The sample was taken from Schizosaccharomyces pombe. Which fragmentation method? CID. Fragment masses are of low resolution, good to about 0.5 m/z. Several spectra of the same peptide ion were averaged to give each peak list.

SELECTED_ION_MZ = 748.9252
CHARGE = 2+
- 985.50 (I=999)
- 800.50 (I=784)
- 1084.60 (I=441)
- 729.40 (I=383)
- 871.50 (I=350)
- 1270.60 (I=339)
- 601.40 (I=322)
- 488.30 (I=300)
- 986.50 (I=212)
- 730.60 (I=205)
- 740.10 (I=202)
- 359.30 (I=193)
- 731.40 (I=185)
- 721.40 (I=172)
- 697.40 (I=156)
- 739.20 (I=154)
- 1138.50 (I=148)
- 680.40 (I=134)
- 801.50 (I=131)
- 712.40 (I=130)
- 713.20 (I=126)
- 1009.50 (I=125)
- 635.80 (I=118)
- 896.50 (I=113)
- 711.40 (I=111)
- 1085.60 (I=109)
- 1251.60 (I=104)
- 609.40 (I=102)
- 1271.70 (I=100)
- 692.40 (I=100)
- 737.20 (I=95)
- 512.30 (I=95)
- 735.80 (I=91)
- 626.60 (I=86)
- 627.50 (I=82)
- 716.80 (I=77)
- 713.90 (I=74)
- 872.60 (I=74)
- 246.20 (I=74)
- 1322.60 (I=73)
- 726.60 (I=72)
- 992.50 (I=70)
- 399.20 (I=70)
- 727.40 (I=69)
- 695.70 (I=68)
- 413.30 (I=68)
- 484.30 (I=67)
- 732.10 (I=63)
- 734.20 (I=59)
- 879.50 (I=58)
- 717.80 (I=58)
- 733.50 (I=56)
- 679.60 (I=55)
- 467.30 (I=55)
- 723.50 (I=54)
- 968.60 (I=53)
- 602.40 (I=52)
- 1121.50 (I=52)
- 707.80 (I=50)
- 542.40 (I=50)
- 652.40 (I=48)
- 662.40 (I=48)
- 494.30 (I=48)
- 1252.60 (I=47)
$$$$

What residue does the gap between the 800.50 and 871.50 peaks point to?
The spacing of 71.00 matches alanine (A), whose residue mass is 71.04.

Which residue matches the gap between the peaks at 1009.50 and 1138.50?
Observed 129.00, residue mass 129.04, matched to glutamate (E).

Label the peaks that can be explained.
246.20	y2 +AR
359.30	y3 +I
488.30	y4 +E
601.40	y5 +L
729.40	y6 +Q
800.50	y7 +A
871.50	y8 +A
985.50	y9 +N
1084.60	y10 +V
1270.60	y12 +GE
635.80	y12^2
692.40	y13^2 +L
413.30	b4
512.30	b5 +V
697.40	b7 +NA
896.50	b9 +AQ
1009.50	b10 +L
1138.50	b11 +E
1251.60	b12 +I
1322.60	b13 +A
711.40	y6-18
712.40	y6-17
968.60	y9-17
494.30	b5-18
609.40	b6-17
680.40	b7-17
879.50	b9-17
992.50	b10-17
1121.50	b11-17
484.30	a5
740.10	p-18^2
602.40	y5 iso1
730.60	y6 iso1
801.50	y7 iso1
872.60	y8 iso1
986.50	y9 iso1
1085.60	y10 iso1
1271.70	y12 iso1

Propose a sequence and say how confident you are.
ILGEVNAAQLEIAR (prob. 0.99)